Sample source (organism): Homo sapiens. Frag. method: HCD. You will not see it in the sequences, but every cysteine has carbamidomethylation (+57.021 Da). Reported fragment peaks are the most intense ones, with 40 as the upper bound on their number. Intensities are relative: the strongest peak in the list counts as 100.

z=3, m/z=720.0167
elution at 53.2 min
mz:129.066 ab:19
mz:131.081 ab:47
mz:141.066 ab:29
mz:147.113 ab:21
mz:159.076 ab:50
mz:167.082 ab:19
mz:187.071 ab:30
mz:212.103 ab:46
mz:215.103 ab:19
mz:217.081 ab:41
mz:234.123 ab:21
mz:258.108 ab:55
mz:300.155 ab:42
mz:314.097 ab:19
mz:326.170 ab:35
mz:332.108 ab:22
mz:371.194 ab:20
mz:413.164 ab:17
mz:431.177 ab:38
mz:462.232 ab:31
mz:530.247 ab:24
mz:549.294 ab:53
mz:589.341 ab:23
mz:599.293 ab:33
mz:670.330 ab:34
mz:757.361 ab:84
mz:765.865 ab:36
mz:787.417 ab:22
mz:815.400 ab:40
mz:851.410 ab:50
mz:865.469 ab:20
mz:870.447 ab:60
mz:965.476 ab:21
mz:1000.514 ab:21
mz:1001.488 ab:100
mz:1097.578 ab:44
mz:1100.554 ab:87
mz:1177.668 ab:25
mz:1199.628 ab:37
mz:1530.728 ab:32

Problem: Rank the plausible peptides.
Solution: ASAGELVDSEVVMLSAHWEK
Confidence in the match: high, 90%

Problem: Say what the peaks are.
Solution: int(AG) 129.066, a2 131.081, b2-H2O 141.066, y1 147.113, b2 159.076, int(GE) 187.071, b3-H2O 212.103, int(VD) 215.103, int(SE) 217.081, int(AGE) 258.108, int(GEL) 300.155, int(DSE-H2O) 314.097, int(DSE) 332.108, int(AGEL) 371.194, int(VDSE) 431.177, y3 462.232, y4 599.293, y5 670.330, y6 757.361, y13 2+ 765.865, y14 2+ 815.400, y7 870.447, y8 1001.488, y9 1100.554, y10 1199.628, y13 1530.728

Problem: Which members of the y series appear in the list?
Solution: y1, y3, y4, y5, y6, y7, y8, y9, y10, y13 and y14.

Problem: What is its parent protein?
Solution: Dysbindin (DTNBP1, Q96EV8), residues 70 to 89.

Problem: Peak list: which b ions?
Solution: b2.